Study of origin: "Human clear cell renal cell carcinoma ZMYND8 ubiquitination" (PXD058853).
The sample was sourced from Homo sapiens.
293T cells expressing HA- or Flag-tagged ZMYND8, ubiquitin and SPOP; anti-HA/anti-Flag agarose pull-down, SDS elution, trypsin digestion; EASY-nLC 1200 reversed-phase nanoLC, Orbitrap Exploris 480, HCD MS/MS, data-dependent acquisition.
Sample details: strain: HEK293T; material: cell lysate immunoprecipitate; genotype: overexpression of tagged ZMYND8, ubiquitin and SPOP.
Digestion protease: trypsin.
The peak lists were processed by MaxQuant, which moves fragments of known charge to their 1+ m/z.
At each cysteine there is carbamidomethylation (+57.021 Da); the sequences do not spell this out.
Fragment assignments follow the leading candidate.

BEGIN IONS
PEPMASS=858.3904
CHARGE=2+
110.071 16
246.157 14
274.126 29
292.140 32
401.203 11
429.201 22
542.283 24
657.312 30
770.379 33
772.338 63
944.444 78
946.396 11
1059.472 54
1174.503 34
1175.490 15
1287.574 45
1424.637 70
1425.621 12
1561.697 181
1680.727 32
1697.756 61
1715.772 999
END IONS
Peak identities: y2 at 246.157, y8 at 770.379, y10 at 944.444, y11 at 1059.472, y12 at 1174.503, y13 at 1287.574, y14 at 1424.637, y15 at 1561.697, b3 at 292.140, b4 at 429.201, b5 at 542.283, b6 at 657.312, b7 at 772.338, b9 at 946.396, b3-H2O at 274.126, a4 at 401.203, precursor at 1715.772, imm. H at 110.071
Shortlist:
* GPHHLDN(deam)SSPGPGSEAR (confident, 99%)
Formula: C70H106N24O27 | Monoisotopic mass: 1714.7659 Da | Precursor mass error: +0.2 ppm | Matched intensity: 94% | Bond coverage: 8 of 16 | Taxon: Homo sapiens | Observed mass: 1714.766 Da | Order taken from the database: G1-P2, P10-E15, A16-R17